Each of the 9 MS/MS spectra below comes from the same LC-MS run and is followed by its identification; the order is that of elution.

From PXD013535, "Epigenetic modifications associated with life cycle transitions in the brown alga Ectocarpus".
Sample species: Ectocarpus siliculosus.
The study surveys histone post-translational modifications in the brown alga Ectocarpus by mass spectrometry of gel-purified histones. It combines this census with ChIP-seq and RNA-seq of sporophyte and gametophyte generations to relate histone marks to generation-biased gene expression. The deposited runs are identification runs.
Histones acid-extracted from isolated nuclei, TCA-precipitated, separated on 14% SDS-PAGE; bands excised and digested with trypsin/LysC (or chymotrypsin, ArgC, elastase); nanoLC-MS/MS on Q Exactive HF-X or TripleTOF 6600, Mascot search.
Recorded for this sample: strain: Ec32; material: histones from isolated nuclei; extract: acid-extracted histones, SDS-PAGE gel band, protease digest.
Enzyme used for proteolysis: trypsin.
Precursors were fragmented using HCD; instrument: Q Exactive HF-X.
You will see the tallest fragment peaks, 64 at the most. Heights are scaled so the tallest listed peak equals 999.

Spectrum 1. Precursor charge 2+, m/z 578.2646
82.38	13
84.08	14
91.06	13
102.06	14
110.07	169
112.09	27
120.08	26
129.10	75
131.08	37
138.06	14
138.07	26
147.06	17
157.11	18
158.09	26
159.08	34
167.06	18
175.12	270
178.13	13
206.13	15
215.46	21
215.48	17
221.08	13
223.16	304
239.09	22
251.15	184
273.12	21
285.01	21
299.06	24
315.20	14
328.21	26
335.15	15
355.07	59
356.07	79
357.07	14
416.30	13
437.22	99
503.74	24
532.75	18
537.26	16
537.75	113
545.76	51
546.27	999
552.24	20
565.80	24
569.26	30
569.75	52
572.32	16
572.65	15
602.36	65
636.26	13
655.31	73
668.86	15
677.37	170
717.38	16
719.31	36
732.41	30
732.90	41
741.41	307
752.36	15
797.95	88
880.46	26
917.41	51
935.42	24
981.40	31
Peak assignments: {"y1": 175.12, "y3": 437.22, "y4": 552.24, "b6": 719.31, "b8": 981.40, "y1-H2O": 157.11, "y1-NH3": 158.09, "y2-NH3": 273.12, "y5-NH3": 636.26, "y8-CH4SO": 935.42, "b6-CH4SO": 655.31, "b8-CH4SO": 917.41, "a3": 328.21, "p-CH4SO++": 546.27, "p-H2O++": 569.26, "p-NH3++": 569.75, "imm R-NH3": 112.09, "imm F": 120.08}
Interpretation: RAQM[Oxidation]TDFDR (confidence 90%)

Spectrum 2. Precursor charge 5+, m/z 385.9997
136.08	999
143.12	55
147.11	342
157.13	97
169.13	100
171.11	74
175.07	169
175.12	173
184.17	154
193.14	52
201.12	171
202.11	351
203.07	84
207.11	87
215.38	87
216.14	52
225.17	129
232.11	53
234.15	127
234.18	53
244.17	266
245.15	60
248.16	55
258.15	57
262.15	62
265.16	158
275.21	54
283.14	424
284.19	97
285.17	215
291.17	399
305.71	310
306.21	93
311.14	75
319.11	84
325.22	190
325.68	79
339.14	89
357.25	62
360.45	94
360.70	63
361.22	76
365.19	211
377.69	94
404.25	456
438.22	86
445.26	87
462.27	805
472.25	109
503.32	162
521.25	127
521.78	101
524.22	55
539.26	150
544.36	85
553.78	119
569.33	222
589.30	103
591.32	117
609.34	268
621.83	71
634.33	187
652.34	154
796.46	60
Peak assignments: {"y1": 147.11, "y2": 275.21, "y3": 404.25, "y6": 796.46, "y7++": 472.25, "y8++": 553.78, "y9++": 589.30, "b5++": 258.15, "y5-H2O++": 325.68, "y8-CH4SO++": 521.78, "a2": 157.13, "imm Y": 136.08}
Interpretation: ALKDSYAAYM[Oxidation]KYTEKK (confidence 99%)

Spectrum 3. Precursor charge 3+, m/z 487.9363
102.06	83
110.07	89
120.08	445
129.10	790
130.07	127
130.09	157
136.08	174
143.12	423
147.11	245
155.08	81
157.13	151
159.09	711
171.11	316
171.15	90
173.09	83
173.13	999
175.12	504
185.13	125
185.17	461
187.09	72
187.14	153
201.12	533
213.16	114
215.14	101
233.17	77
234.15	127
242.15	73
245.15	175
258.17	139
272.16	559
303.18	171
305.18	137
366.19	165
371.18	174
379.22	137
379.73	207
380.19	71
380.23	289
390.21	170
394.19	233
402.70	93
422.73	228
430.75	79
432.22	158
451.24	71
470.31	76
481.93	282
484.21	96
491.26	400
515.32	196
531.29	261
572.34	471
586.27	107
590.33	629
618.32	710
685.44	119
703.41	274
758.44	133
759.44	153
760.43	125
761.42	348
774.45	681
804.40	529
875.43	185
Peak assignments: {"y1": 147.11, "y2": 234.15, "y3": 305.18, "y5": 515.32, "y5++": 258.17, "y6": 572.34, "y1-H2O": 129.10, "y1-NH3": 130.09, "y4-NH3++": 201.12, "b4-H2O": 484.21, "b6-H2O++": 380.19, "a1": 102.06, "p-H2O+++": 481.93, "imm F": 120.08}
Interpretation: EEKDKFLGPLASK (confidence 90%)
Looks chimeric with: VAWSVEQR (2+, m/z 487.76): b2 171.11, y1 175.12, y2 303.18, y3 432.22, y4 531.29, y5 618.32, y6 804.40

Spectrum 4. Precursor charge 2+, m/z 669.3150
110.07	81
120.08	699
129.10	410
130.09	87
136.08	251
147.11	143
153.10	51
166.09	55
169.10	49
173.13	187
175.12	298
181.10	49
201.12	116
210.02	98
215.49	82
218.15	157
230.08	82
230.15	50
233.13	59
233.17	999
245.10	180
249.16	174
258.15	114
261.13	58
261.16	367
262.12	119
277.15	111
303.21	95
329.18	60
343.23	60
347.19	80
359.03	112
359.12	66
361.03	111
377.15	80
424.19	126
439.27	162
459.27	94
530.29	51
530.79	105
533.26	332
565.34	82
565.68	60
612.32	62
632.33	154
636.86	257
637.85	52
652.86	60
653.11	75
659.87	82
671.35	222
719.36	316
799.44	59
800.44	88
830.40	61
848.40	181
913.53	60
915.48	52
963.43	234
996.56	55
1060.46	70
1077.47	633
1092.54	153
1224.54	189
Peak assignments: {"y1": 147.11, "y2": 218.15, "y3": 347.19, "y5": 533.26, "y6": 632.33, "y7": 719.36, "y8": 848.40, "y9": 963.43, "y10": 1077.47, "y11": 1224.54, "b2": 261.16, "y1-H2O": 129.10, "y1-NH3": 130.09, "y2-NH3": 201.12, "y3-H2O": 329.18, "a2": 233.17, "int ND": 230.08, "int FN": 262.12, "int NDE": 359.12, "int FND": 377.15, "imm F": 120.08}
Interpretation: IFNDESVGEEAK (confidence 99%)

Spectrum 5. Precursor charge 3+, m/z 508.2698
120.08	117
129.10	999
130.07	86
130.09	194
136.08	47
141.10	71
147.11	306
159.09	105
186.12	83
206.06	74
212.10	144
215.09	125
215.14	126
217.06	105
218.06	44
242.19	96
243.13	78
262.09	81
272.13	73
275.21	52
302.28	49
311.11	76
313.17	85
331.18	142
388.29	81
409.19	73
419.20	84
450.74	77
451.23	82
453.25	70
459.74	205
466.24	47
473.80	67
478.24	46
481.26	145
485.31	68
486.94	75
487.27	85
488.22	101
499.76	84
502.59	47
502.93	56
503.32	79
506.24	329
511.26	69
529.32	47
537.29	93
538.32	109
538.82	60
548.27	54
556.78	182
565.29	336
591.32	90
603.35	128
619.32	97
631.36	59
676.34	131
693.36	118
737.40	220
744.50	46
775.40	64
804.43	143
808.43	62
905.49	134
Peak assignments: {"y1": 147.11, "y2": 275.21, "y3": 388.29, "y4": 503.32, "y6": 744.50, "y8++": 473.80, "y9++": 538.32, "y10++": 631.36, "b2": 262.09, "y1-H2O": 129.10, "y1-NH3": 130.09, "y4-H2O": 485.31, "y9-H2O++": 529.32, "p-CH4SO+++": 486.94, "p-NH3+++": 502.59, "imm W": 159.09, "p-CH4SO+++ iso1": 487.27, "p-NH3+++ iso1": 502.93}
Interpretation: M[Oxidation]NWETTLKDLKK (confidence 99%)

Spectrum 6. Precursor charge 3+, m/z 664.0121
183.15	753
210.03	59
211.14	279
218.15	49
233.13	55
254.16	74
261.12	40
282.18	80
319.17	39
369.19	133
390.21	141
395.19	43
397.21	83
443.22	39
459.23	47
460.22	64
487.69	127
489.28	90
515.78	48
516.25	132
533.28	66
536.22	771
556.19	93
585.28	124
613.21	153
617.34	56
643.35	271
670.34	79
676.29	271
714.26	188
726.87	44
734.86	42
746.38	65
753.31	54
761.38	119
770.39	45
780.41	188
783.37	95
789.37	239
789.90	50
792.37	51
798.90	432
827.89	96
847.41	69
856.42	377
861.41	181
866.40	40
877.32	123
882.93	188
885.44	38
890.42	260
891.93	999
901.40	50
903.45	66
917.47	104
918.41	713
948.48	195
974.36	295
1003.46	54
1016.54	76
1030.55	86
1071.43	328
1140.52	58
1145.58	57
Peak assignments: {"y3": 319.17, "y4": 390.21, "y5": 489.28, "y6": 617.34, "y7": 746.38, "y8": 861.41, "b8": 903.45, "b9": 1016.54, "b8-H2O": 885.44, "b8-H2O++": 443.22}
Interpretation: QTDRTLSTLLDEQVASGR (confidence 90%)

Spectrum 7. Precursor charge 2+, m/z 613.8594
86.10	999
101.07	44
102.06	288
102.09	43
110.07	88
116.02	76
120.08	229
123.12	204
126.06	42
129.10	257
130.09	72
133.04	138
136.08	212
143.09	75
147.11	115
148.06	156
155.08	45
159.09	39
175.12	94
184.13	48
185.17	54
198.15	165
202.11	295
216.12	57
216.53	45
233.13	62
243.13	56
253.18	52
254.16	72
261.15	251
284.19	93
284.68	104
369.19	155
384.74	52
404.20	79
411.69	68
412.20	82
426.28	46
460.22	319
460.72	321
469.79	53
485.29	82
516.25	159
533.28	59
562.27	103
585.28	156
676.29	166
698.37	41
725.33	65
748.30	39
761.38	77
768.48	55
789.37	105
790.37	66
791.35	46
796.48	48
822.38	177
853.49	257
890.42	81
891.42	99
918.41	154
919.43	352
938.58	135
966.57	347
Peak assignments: {"y1": 148.06, "y2": 261.15, "b8": 796.48, "b9": 853.49, "b10": 966.57, "y2-H2O": 243.13, "a2": 185.17, "a10": 938.58, "imm L/I": 86.10, "imm E": 102.06}
Interpretation: LVARGEGIGLLE (confidence 90%)

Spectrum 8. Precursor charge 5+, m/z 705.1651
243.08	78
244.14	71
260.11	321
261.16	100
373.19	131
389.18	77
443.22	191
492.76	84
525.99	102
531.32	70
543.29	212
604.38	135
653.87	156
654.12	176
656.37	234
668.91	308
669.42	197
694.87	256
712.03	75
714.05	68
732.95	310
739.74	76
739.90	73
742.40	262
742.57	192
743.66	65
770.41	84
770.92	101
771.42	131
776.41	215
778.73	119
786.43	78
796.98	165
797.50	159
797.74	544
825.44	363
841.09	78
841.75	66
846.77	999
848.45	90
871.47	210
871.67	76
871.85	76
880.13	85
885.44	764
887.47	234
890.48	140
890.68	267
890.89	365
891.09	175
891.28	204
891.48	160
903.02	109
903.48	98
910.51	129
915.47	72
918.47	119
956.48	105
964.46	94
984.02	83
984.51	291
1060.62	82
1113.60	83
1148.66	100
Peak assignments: {"y20+++": 778.73, "y21+++": 797.74, "y22+++": 846.77, "b2": 244.14, "b5": 543.29, "b6": 656.37, "b7": 770.41, "b8": 885.44, "b8++": 443.22, "b9": 984.51, "b9++": 492.76, "b19+++": 712.03, "y8-NH3": 918.47}
Interpretation: SRPTTINDVFGSIEREM[Oxidation]LAPWGLASRFPTTR (confidence 90%)

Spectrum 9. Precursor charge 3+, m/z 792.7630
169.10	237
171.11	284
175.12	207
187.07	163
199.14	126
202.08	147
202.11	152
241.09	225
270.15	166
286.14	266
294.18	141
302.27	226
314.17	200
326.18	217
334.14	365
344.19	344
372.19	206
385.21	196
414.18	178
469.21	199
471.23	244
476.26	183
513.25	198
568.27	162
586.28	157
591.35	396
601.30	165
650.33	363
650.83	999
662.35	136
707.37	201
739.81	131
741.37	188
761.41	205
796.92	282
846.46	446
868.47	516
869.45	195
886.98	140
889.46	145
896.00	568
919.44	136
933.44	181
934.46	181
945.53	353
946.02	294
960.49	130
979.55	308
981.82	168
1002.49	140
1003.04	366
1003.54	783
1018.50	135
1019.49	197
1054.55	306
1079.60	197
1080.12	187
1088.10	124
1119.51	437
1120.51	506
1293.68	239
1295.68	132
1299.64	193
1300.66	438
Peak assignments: {"y2": 294.18, "y5": 591.35, "y9": 979.55, "y14++": 761.41, "y15++": 796.92, "y16++": 846.46, "y17++": 896.00, "y18++": 945.53, "y19++": 1003.04, "y21++": 1088.10, "b3": 202.08, "b5": 372.19, "b7": 586.28, "y17-H2O++": 886.98, "y21-NH3++": 1079.60, "b4-H2O": 241.09, "b6-H2O": 469.21, "b7-H2O": 568.27, "a5": 344.19, "int GLD": 286.14, "int DVV": 314.17, "int GLDV": 385.21, "y19++ iso1": 1003.54}
Interpretation: GGSGLDVVVADIADKSSLTPSLFK (confidence 90%)